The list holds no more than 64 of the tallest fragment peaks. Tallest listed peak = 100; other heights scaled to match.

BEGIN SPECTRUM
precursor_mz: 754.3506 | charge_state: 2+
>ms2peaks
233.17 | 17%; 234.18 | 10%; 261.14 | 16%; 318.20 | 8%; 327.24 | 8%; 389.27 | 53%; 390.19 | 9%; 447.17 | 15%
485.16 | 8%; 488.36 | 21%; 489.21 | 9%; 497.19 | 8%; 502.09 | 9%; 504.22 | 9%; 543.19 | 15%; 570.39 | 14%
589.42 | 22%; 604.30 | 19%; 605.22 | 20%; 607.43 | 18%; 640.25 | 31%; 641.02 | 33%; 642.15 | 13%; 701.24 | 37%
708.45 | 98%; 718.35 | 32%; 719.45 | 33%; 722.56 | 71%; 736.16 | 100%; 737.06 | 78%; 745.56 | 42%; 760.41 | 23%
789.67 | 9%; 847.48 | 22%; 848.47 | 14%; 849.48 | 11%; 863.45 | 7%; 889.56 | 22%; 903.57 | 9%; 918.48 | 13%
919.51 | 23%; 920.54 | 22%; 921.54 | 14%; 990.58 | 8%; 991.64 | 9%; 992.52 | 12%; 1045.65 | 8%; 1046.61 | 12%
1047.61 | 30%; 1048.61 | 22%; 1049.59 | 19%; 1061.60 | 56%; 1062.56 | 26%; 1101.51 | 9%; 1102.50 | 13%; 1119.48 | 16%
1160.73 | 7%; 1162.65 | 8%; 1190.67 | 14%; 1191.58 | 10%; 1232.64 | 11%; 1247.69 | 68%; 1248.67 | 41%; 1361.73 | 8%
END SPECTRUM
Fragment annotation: 233.17 (a2), 261.14 (b2), 318.20 (b3), 389.27 (y3), 390.19 (y3 iso1), 447.17 (b4), 488.36 (y4), 489.21 (y4 iso1), 589.42 (y5), 745.56 (p-H2O++), 760.41 (y7), 889.56 (y8), 919.51 (b8), 992.52 (a9), 1061.60 (y9), 1062.56 (y9 iso1), 1101.51 (b10-H2O), 1102.50 (b10-NH3), 1119.48 (b10), 1190.67 (y10), 1191.58 (y10 iso1), 1232.64 (b11), 1247.69 (y11), 1248.67 (y11 iso1), 1361.73 (b12)
Interpretation: M(ox)LGED(cam)EGNTVLEK
How sure: fair, 70%
Measured neutral mass: 1506.687 Da

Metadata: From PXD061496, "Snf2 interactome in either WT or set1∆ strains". Organism: Saccharomyces cerevisiae. Conditions of this sample: material: Snf2-GFP affinity purification; extract: GFP nanobody pull-down, in-gel trypsin digest. Proteins were digested with trypsin. Spectrometer: Orbitrap Fusion. Fragment tolerance: 0.5 m/z.